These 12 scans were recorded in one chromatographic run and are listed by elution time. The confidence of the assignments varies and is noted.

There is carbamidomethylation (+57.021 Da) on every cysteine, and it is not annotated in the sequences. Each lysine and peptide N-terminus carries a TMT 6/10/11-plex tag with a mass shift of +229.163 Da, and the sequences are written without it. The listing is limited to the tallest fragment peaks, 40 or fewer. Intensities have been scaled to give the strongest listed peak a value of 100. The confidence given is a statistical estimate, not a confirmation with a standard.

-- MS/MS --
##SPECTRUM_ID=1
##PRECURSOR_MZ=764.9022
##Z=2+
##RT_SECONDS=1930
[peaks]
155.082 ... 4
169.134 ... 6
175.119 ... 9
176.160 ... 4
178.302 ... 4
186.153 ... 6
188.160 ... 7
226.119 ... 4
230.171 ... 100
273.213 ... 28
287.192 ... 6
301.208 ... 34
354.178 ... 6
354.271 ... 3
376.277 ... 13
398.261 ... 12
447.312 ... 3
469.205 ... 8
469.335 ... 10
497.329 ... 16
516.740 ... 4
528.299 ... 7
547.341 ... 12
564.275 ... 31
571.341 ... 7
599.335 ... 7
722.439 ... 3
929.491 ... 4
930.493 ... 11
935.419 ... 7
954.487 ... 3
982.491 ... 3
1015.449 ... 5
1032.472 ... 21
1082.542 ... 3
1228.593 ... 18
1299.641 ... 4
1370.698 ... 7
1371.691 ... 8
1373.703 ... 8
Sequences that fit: {"APVPGAQN(deam)SSQSR": 0.95, "APVPGAQ(deam)NSSQSR": 0.05}
Peak labels under the best match:
- 175.12: y1 +R
- 564.28: y5
- 935.42: y9
- 1032.47: y10 +P
- 516.74: y10++
- 1228.59: y12 +PV
- 301.21: b1 +A
- 398.26: b2 +P
- 497.33: b3 +V
- 722.44: b6 +PGA
- 1015.45: y10-NH3
- 273.21: a1
- 469.34: a3
- 155.08: internal PG
- 226.12: internal PGA
- 354.18: internal PGAQ
- 469.21: internal PGAQN(deam)
- 230.17: tag ion

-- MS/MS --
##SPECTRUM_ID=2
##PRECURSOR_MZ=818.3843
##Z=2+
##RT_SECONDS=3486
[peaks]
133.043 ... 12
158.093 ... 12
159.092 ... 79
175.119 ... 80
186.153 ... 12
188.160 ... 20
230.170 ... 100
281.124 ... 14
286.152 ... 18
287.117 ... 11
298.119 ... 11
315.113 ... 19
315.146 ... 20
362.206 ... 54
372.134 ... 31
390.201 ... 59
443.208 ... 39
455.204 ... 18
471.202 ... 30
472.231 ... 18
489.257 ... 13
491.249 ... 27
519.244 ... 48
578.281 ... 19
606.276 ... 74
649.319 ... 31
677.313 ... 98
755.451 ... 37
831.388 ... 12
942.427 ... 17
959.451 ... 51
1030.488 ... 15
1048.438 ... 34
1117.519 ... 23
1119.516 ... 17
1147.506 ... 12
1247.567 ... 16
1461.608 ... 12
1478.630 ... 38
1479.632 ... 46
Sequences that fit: {"CESAPGCGVWQR": 0.99}
Peak labels:
- 175.12: y1 +R
- 489.26: y3 +WQ
- 959.45: y8
- 1030.49: y9 +A
- 1117.52: y10 +S
- 390.20: b1 +C
- 519.24: b2 +E
- 606.28: b3 +S
- 677.31: b4 +A
- 831.39: b6 +PG
- 1048.44: b8 +CG
- 1147.51: b9 +V
- 158.09: y1-NH3
- 286.15: y2-NH3
- 472.23: y3-NH3
- 942.43: y8-NH3
- 362.21: a1
- 491.25: a2
- 578.28: a3
- 649.32: a4
- 1119.52: a9
- 315.11: internal PGC
- 315.15: internal WQ
- 372.13: internal PGCG
- 471.20: internal PGCGV
- 133.04: Imm-C(cam)
- 159.09: Imm-W
- 230.17: tag ion

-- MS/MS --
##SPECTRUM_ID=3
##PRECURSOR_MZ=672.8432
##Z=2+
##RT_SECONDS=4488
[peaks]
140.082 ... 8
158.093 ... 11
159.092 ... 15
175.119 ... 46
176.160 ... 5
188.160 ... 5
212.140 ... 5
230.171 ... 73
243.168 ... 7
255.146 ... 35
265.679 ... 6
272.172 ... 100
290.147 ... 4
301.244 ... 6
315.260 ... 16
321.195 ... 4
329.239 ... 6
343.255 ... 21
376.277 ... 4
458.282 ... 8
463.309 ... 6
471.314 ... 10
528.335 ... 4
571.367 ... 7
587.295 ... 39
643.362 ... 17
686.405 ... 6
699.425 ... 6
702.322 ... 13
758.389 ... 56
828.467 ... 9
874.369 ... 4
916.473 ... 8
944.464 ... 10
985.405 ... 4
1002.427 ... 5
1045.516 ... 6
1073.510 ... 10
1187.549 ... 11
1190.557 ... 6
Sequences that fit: {"IQGDDWEPR": 0.99}
Peak labels:
- 175.12: y1 +R
- 272.17: y2 +P
- 587.30: y4 +WE
- 702.32: y5 +D
- 874.37: y7 +GD
- 1002.43: y8 +Q
- 343.26: b1 +I
- 471.31: b2 +Q
- 528.34: b3 +G
- 643.36: b4 +D
- 758.39: b5 +D
- 944.46: b6 +W
- 1073.51: b7 +E
- 158.09: y1-NH3
- 255.15: y2-NH3
- 985.41: y8-NH3
- 315.26: a1
- 916.47: a6
- 1045.52: a7
- 159.09: Imm-W
- 230.17: tag ion

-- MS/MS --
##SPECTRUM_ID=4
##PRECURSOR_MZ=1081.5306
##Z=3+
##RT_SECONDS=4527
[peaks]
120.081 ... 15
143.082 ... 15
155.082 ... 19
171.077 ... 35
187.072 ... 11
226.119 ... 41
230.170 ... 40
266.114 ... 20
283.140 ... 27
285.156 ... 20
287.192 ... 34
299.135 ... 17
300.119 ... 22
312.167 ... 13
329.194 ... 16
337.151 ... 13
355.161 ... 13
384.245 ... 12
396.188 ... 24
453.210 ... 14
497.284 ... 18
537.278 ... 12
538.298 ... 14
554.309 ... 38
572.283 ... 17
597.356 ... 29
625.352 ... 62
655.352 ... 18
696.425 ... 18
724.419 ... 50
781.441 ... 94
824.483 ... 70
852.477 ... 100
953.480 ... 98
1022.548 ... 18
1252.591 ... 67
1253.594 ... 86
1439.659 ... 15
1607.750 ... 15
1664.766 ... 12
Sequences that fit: {"GPP(ox)GAVGAP(ox)GPQGFQGPAGEP(ox)GEP(ox)GQTGPAGPR": 0.40}
Peak labels:
- 329.19: y3 +GPR
- 655.35: y7
- 953.48: y10 +P(ox)GQ
- 1252.59: y13 +P(ox)GE
- 287.19: b1 +G
- 384.25: b2 +P
- 554.31: b4 +P(ox)G
- 625.35: b5 +A
- 724.42: b6 +V
- 781.44: b7 +G
- 852.48: b8 +A
- 1022.55: b10 +P(ox)G
- 312.17: y3-NH3
- 537.28: y6-NH3
- 597.36: a5
- 696.43: a6
- 824.48: a8
- 143.08: internal P(ox)G-CO
- 155.08: internal GP
- 171.08: internal P(ox)G
- 187.07: internal GE
- 226.12: internal PQ
- 283.14: internal GPQ
- 285.16: internal GAVG
- 299.14: internal P(ox)GQ
- 300.12: internal GEP(ox)
- 355.16: internal PAGE
- 396.19: internal P(ox)GPQ
- 453.21: internal P(ox)GPQG
- 120.08: Imm-F
- 230.17: tag ion
- 1253.59: y13 isotope

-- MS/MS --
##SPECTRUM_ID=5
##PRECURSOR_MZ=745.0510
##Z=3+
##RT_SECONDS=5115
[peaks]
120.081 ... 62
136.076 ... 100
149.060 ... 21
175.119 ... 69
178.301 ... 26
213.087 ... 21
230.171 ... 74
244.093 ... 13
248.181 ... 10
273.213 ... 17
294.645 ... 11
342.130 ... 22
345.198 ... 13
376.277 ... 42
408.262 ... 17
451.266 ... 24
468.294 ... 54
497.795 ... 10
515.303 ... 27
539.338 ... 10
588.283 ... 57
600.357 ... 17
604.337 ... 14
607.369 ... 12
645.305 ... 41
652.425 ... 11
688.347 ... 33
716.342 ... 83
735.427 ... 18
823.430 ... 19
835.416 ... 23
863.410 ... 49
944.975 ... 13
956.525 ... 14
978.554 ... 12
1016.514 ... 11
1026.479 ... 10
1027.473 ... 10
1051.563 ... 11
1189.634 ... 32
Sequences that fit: {"DGADGAFYPDEIQRPPVR at M+1": 0.99}
Peak labels:
- 175.12: y1 +R
- 468.29: y4 +PPV
- 497.80: y8++
- 345.20: b1 +D
- 588.28: b4 +GAD
- 645.31: b5 +G
- 716.34: b6 +A
- 863.41: b7 +F
- 1026.48: b8 +Y
- 451.27: y4-NH3
- 607.37: y5-NH3
- 735.43: y6-NH3
- 1189.63: y10-NH3
- 688.35: a6
- 835.42: a7
- 213.09: internal PD
- 244.09: internal GAD
- 342.13: internal PDE
- 120.08: Imm-F
- 136.08: Imm-Y
- 230.17: tag ion
- 1027.47: b8 isotope

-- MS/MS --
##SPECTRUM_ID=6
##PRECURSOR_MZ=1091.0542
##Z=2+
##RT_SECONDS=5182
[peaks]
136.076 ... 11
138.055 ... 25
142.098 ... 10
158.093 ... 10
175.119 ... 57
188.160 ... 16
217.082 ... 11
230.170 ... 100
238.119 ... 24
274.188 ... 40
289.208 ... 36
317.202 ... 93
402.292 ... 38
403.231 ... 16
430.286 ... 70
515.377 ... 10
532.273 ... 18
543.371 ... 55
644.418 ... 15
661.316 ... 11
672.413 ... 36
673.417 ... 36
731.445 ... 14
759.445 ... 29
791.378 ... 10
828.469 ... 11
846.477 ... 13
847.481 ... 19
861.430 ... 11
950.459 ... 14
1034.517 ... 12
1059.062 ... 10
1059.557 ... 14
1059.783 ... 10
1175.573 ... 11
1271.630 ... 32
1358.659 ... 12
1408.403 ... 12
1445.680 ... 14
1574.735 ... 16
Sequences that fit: {"SILESSP(ox)GMATLSEEEVR at M+1": 0.70, "SILESSPGM(ox)ATLSEEEVR at M+1": 0.30}
Peak labels under the best match:
- 175.12: y1 +R
- 274.19: y2 +V
- 403.23: y3 +E
- 532.27: y4 +E
- 661.32: y5 +E
- 861.43: y7 +LS
- 317.20: b1 +S
- 430.29: b2 +I
- 543.37: b3 +L
- 672.41: b4 +E
- 759.45: b5 +S
- 846.48: b6 +S
- 158.09: y1-NH3
- 828.47: b6-H2O
- 289.21: a1
- 402.29: a2
- 515.38: a3
- 644.42: a4
- 731.45: a5
- 217.08: internal ES
- 230.17: tag ion
- 673.42: b4 isotope
- 847.48: b6 isotope

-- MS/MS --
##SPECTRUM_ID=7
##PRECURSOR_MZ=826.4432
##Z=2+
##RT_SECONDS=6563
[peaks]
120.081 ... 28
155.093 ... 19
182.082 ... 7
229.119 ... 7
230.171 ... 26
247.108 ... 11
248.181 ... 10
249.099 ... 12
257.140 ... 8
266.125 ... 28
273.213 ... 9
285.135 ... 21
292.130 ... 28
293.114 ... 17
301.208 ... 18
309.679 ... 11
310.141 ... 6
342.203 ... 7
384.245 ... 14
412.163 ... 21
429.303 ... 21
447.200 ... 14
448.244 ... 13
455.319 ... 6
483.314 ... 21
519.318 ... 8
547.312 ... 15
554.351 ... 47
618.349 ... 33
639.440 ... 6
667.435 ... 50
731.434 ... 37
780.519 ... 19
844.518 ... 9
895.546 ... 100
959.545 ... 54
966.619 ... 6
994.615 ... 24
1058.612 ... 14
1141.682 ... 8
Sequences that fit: {"AM(ox)VALIDVFHQY": 0.99}
Peak labels:
- 182.08: y1 +Y
- 310.14: y2 +Q
- 447.20: y3 +H
- 301.21: b1 +A
- 448.24: b2 +M(ox)
- 547.31: b3 +V
- 618.35: b4 +A
- 731.43: b5 +L
- 844.52: b6 +I
- 959.55: b7 +D
- 1058.61: b8 +V
- 292.13: y2-H2O
- 293.11: y2-NH3
- 384.25: b2-CH4SO
- 483.31: b3-CH4SO
- 554.35: b4-CH4SO
- 667.44: b5-CH4SO
- 780.52: b6-CH4SO
- 895.55: b7-CH4SO
- 994.62: b8-CH4SO
- 1141.68: b9-CH4SO
- 273.21: a1
- 519.32: a3
- 342.20: internal LID
- 120.08: Imm-F
- 230.17: tag ion

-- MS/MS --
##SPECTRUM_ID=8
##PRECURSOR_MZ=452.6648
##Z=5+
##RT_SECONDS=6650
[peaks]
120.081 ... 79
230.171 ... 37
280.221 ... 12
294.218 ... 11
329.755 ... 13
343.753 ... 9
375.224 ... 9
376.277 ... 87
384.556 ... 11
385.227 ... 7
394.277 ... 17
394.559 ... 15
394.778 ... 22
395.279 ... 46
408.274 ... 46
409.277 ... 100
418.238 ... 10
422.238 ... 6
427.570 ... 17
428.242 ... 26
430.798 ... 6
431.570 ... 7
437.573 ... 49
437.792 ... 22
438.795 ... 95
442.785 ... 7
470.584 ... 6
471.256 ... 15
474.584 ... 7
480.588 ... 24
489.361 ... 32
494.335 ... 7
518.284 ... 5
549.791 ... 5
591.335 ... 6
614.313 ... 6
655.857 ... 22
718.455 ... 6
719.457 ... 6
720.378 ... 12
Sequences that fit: {"KVESLQEEIAFLK and a calcium ion in place of two protons (+37.947 Da), position not fixed by the fragments": 0.90}
Peak labels:
- 376.28: y1 +K
- 489.36: y2 +L
- 294.22: b1++ +K
- 343.75: b2++ +V
- 408.27: b3++ +E
- 655.86: b7++
- 720.38: b8++ +E
- 549.79: y7-H2O++
- 614.31: y8-NH3++
- 442.79: b4-H2O++
- 120.08: Imm-F
- 230.17: tag ion

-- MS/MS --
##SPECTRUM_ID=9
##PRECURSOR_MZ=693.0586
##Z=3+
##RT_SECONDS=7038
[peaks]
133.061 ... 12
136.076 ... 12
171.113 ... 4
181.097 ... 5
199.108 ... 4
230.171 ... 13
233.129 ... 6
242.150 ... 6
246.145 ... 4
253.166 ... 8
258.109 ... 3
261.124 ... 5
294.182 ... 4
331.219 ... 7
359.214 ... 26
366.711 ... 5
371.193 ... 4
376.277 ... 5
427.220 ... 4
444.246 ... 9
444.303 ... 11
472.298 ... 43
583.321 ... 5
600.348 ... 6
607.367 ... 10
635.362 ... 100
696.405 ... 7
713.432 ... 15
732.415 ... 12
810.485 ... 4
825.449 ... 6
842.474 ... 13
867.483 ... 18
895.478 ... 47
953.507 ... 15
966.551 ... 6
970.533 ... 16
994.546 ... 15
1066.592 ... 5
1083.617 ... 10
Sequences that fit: {"EIYPYVIQELRPTLN": 0.99}
Peak labels:
- 133.06: y1 +N
- 246.15: y2 +L
- 444.25: y4 +PT
- 600.35: y5 +R
- 713.43: y6 +L
- 842.47: y7 +E
- 970.53: y8 +Q
- 1083.62: y9 +I
- 359.21: b1 +E
- 472.30: b2 +I
- 635.36: b3 +Y
- 732.42: b4 +P
- 895.48: b5 +Y
- 994.55: b6 +V
- 427.22: y4-NH3
- 583.32: y5-NH3
- 696.41: y6-NH3
- 825.45: y7-NH3
- 953.51: y8-NH3
- 1066.59: y9-NH3
- 331.22: a1
- 444.30: a2
- 607.37: a3
- 867.48: a5
- 966.55: a6
- 171.11: internal PT-CO
- 181.10: internal PT-H2O
- 199.11: internal PT
- 233.13: internal YP-CO
- 242.15: internal IQ
- 258.11: internal QE
- 261.12: internal YP
- 371.19: internal IQE
- 136.08: Imm-Y
- 230.17: tag ion

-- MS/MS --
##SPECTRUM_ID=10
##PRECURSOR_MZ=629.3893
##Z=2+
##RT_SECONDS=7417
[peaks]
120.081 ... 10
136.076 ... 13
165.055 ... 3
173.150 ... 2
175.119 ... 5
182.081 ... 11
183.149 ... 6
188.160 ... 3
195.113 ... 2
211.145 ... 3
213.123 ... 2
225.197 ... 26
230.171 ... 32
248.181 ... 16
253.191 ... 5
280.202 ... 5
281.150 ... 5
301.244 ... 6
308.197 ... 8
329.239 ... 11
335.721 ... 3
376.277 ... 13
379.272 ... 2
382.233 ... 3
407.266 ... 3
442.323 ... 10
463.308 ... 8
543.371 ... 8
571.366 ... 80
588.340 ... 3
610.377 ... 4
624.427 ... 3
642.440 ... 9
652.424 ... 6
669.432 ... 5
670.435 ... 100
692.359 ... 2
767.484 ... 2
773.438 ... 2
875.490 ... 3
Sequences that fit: {"VLEVPPIVY": 0.99}
Peak labels:
- 182.08: y1 +Y
- 281.15: y2 +V
- 588.34: y5 +PPI
- 329.24: b1 +V
- 442.32: b2 +L
- 571.37: b3 +E
- 670.44: b4 +V
- 767.48: b5 +P
- 652.42: b4-H2O
- 301.24: a1
- 543.37: a3
- 642.44: a4
- 183.15: internal PI-CO
- 195.11: internal PP
- 211.15: internal PI
- 308.20: internal PPI
- 407.27: internal VPPI
- 136.08: Imm-Y
- 230.17: tag ion

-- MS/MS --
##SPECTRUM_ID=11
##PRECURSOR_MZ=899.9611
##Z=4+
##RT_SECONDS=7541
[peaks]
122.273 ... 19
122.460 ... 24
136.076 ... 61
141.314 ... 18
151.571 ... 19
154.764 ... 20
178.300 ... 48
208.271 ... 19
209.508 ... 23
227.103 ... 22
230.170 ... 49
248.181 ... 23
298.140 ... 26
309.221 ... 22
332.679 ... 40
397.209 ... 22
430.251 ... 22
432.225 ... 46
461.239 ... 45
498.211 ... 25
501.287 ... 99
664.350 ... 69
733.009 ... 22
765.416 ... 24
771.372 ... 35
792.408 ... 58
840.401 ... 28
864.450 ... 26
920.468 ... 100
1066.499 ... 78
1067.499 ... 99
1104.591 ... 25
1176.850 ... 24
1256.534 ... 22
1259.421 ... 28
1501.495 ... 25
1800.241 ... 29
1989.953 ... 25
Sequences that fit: {"EAAYQAGLASPENSEQLIIALEPEAASIYCR at M+3": 0.90}
Peak labels:
- 498.21: y3 +YCR
- 840.40: y7
- 1066.50: y9 +PE
- 430.25: b2 +EA
- 501.29: b3 +A
- 664.35: b4 +Y
- 792.41: b5 +Q
- 920.47: b7 +AG
- 1104.59: b9 +LA
- 227.10: internal PE
- 298.14: internal PEA
- 136.08: Imm-Y
- 230.17: tag ion
- 1067.50: y9 isotope

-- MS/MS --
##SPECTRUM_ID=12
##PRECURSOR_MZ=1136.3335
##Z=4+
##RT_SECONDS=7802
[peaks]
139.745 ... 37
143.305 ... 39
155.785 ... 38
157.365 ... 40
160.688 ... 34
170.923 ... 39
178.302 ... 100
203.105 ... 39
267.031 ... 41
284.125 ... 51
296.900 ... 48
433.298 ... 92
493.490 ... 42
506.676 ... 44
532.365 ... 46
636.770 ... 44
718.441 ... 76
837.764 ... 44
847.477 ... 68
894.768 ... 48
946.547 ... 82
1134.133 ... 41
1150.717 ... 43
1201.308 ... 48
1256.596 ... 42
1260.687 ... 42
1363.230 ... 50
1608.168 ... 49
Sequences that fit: {"FVIEEVP(ox)GELMQEDLATDDVMLLDTWDQVFVWVGK at M+1": 0.35, "FVIEEVPGELM(ox)QEDLATDDVMLLDTWDQVFVWVGK at M+1": 0.10, "FVIEEVPGELMQEDLATDDVM(ox)LLDTWDQVFVWVGK at M+1": 0.05}
Peak labels under the best match:
- 433.30: y2 +GK
- 532.37: y3 +V
- 718.44: b4
- 847.48: b5 +E
- 946.55: b6 +V

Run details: Taxon: Mus musculus. Conditions of this sample: material: spinal cord, Triton X-100 insoluble fraction; extract: 0.5% Triton X-100 insoluble fraction. Cleavage enzyme: trypsin. Mass spectrometer: Orbitrap Fusion Lumos.